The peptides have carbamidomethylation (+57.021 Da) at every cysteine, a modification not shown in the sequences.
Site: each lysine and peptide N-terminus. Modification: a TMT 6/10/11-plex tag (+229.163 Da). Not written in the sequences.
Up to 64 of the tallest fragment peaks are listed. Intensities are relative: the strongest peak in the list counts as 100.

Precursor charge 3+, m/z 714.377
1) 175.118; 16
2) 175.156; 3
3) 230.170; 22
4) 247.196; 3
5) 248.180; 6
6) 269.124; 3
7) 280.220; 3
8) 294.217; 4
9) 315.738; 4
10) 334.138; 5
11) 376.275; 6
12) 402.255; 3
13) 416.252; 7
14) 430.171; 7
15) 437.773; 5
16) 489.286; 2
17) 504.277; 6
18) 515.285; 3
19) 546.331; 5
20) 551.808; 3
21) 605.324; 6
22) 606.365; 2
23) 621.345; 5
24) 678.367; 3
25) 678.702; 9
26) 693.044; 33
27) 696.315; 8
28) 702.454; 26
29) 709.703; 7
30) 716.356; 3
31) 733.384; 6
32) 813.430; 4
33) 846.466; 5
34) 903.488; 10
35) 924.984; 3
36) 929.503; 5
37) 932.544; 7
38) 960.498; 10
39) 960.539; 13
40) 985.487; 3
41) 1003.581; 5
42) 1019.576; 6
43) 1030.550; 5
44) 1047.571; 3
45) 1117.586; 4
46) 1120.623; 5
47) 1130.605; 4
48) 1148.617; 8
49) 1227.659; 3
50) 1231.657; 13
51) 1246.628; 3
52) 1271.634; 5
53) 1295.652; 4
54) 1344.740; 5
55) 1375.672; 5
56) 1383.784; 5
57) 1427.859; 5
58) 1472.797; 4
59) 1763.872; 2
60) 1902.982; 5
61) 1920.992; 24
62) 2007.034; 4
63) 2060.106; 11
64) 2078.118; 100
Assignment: KDEESTM(ox)LQTSLER (0.99)
Formula: C83[13C]8H155N21[15N]2O33S
Explained intensity: 44%
Bond coverage: 11 of 13
Protein: FYVE and coiled-coil domain-containing protein 1 (Fyco1, Q8VDC1)
Species: Mus musculus
Assignments:
1) 175.118; 16 = y1
2) 175.156; 3 = unknown
3) 230.170; 22 = intact tag
4) 247.196; 3 = unknown
5) 248.180; 6 = unknown
6) 269.124; 3 = unknown
7) 280.220; 3 = unknown
8) 294.217; 4 = b1++
9) 315.738; 4 = unknown
10) 334.138; 5 = unknown
11) 376.275; 6 = unknown
12) 402.255; 3 = unknown
13) 416.252; 7 = b3++
14) 430.171; 7 = unknown
15) 437.773; 5 = unknown
16) 489.286; 2 = unknown
17) 504.277; 6 = y4
18) 515.285; 3 = b5-H2O++
19) 546.331; 5 = unknown
20) 551.808; 3 = unknown
21) 605.324; 6 = y5
22) 606.365; 2 = unknown
23) 621.345; 5 = unknown
24) 678.367; 3 = unknown
25) 678.702; 9 = unknown
26) 693.044; 33 = precursor-CH4SO+++
27) 696.315; 8 = unknown
28) 702.454; 26 = b2
29) 709.703; 7 = unknown
30) 716.356; 3 = y6-NH3
31) 733.384; 6 = y6
32) 813.430; 4 = unknown
33) 846.466; 5 = y7
34) 903.488; 10 = unknown
35) 924.984; 3 = unknown
36) 929.503; 5 = y8-CH4SO
37) 932.544; 7 = a4
38) 960.498; 10 = unknown
39) 960.539; 13 = b4
40) 985.487; 3 = unknown
41) 1003.581; 5 = unknown
42) 1019.576; 6 = a5
43) 1030.550; 5 = b5-NH3
44) 1047.571; 3 = b5
45) 1117.586; 4 = y10-CH4SO
46) 1120.623; 5 = a6
47) 1130.605; 4 = b6-H2O
48) 1148.617; 8 = b6
49) 1227.659; 3 = unknown
50) 1231.657; 13 = b7-CH4SO
51) 1246.628; 3 = y11-CH4SO
52) 1271.634; 5 = unknown
53) 1295.652; 4 = b7
54) 1344.740; 5 = b8-CH4SO
55) 1375.672; 5 = y12-CH4SO
56) 1383.784; 5 = unknown
57) 1427.859; 5 = unknown
58) 1472.797; 4 = b9-CH4SO
59) 1763.872; 2 = unknown
60) 1902.982; 5 = unknown
61) 1920.992; 24 = unknown
62) 2007.034; 4 = unknown
63) 2060.106; 11 = unknown
64) 2078.118; 100 = unknown

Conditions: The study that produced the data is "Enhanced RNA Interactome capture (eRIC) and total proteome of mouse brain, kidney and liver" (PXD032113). Source species: Mus musculus. Conditions of this sample: strain: C57BL/6J; genotype: wild type. Protein cleavage by trypsin. Tandem mass spectra were obtained on Orbitrap Fusion Lumos.